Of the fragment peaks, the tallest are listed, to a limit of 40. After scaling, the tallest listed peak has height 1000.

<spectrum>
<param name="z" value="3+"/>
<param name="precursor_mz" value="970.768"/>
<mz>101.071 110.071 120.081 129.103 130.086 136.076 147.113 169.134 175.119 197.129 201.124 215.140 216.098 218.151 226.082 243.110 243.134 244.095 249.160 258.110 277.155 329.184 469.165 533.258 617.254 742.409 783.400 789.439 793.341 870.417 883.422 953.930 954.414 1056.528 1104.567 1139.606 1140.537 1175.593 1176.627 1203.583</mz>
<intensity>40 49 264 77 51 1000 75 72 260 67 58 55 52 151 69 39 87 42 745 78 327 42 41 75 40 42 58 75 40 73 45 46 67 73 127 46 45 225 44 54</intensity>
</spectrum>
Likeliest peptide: YLENGADAAVADEMEQFWSHLADEAK
Conf.: probable, 90%
PTMs: none
Elemental formula: C127H184N32O45S
Share of listed intensity explained: 73%
Protein match: Aminopeptidase (Tb11.02.1070, Q386F5)
Organism: Trypanosoma brucei
Neutral mass: 2909.282 Da
Order taken from the database: Y1-L2, E3-V10, A11-Q16, W18-S19, H20-L21, A22-E24
Annotated peaks: 101.071 imm Q; 110.071 imm H; 120.081 imm F; 129.103 y1-H2O; 130.086 y1-NH3; 136.076 imm Y; 147.113 y1; 201.124 y2-NH3; 215.140 internal LE-CO; 216.098 internal EN-CO; 218.151 y2; 226.082 internal EN-H2O; 243.110 internal NGA; 243.134 internal LE; 244.095 internal EN; 249.160 a2; 258.110 internal EQ; 277.155 b2; 329.184 y3-H2O; 533.258 y5; 783.400 y7; 953.930 y16^2; 1056.528 y9; 1203.583 y10

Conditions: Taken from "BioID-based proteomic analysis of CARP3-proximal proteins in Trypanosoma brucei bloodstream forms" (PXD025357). Sample origin: Trypanosoma brucei. Experimental condition: material: cells; time: bloodstream form. Digested with trypsin. Measured on Q Exactive. Note that fragments of known charge are reported as if singly charged.